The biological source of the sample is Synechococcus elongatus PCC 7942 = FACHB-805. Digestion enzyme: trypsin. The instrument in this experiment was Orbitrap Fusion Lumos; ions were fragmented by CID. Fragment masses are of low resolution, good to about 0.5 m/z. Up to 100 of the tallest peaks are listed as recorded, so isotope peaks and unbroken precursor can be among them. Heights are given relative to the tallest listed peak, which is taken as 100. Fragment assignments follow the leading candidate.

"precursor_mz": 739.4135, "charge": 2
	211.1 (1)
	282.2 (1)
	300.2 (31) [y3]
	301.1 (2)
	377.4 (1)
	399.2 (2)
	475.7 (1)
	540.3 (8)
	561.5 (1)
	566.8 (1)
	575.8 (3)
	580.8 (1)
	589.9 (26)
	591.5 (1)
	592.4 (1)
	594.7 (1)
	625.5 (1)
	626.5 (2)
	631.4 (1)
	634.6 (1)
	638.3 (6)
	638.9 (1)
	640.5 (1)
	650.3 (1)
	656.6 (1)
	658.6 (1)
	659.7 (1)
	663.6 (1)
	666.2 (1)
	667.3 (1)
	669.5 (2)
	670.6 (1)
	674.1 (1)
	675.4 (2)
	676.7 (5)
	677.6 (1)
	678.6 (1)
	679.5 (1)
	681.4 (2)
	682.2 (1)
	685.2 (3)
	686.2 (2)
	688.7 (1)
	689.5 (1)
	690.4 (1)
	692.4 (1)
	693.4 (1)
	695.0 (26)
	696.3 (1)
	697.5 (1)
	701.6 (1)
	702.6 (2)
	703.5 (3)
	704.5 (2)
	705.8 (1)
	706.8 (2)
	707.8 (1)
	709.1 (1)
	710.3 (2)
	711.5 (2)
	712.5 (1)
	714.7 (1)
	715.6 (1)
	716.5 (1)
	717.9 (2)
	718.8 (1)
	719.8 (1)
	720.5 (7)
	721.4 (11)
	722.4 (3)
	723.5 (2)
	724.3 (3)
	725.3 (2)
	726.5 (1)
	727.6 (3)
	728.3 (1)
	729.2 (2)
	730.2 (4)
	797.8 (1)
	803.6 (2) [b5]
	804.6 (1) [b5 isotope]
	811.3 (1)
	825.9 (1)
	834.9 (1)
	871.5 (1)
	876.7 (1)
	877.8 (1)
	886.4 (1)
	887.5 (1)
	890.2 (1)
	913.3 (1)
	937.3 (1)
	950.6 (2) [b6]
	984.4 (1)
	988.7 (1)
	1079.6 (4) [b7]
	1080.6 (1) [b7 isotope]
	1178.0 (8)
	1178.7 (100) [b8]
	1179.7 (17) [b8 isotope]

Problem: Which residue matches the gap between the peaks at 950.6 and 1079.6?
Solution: Taking the difference yields 129.0, in agreement with glutamate (E), residue mass 129.0.

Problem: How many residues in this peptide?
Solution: Its length is 11 residues.

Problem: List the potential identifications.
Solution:
* [+229.1629]-FLAELM[+15.9949]EVPIA: 0.99

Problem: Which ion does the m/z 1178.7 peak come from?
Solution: Ion b8 is the peak at m/z 1178.7: the first 8 residues (FLAELMEV), charge 1+.